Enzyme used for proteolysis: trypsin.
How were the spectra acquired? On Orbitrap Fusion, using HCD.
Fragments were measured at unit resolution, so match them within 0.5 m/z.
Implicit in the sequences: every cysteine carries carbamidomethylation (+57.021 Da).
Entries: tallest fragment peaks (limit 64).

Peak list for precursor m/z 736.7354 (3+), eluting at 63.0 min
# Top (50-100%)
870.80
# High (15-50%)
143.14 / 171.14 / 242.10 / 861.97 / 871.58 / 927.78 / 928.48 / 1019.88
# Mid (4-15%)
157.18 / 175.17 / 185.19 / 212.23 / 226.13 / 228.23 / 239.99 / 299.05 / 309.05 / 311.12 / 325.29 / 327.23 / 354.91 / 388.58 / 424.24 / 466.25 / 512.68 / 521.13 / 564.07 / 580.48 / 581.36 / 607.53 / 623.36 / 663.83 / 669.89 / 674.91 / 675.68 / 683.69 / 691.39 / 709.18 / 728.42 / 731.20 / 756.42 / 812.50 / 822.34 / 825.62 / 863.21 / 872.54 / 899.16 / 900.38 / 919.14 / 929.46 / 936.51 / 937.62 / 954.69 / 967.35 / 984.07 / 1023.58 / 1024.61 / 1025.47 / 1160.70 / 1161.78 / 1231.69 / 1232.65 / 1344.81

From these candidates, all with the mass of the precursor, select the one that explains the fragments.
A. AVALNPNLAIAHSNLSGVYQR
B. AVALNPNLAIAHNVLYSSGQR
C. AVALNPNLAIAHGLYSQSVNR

It's A: AVALNPNLAIAHSNLSGVYQR.

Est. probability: 99%
Assignments:
| m/z | ion |
|---|---|
| 143.14 | a2+ |
| 157.18 | y1-H2O+ |
| 171.14 | b2+ |
| 175.17 | y1+ |
| 242.10 | b3+ |
| 327.23 | a4+ |
| 466.25 | y3+ |
| 663.83 | y12-H2O++ |
| 691.39 | y6-H2O+ |
| 709.18 | y6+ |
| 822.34 | y7+ or b17++ |
| 870.80 | y16++ |
| 927.78 | y17++ |
| 936.51 | y8+ |
| 937.62 | y8+ 13C |
| 984.07 | y18++ |
| 1019.88 | y19++ |
| 1023.58 | y9+ |
| 1160.70 | y10+ |
| 1231.69 | y11+ |
| 1232.65 | y11+ 13C |
| 1344.81 | y12+ |